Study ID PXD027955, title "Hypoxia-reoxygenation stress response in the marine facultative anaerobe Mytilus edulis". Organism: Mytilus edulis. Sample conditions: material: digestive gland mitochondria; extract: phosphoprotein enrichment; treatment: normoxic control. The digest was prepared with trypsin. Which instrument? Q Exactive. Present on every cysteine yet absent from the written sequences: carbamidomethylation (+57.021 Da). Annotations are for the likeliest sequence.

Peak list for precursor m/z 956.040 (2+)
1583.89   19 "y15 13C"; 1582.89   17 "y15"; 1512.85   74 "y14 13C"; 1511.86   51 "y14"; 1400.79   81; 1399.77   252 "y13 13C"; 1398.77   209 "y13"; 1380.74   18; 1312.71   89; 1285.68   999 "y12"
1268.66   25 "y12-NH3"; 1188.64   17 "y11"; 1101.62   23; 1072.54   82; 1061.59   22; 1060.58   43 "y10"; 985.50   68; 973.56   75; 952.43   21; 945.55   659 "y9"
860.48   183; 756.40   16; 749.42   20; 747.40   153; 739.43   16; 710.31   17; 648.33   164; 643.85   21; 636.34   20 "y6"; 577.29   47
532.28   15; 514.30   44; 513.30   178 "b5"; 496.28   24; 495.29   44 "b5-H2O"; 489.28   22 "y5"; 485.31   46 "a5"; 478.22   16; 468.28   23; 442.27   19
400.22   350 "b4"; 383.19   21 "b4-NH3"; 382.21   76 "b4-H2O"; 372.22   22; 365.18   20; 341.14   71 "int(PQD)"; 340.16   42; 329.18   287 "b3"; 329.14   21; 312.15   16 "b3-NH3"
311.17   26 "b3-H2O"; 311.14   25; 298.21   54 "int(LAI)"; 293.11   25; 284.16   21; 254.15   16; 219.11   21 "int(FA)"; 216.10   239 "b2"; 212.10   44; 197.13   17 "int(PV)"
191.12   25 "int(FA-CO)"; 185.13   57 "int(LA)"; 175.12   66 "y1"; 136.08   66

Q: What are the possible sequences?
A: SQLAIIPQDPVLFAGSVR
Probability correct: 0.99

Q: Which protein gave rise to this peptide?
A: ABCC9 (MEDL_63828, A0A8S3VBW3), residues 1458 to 1475.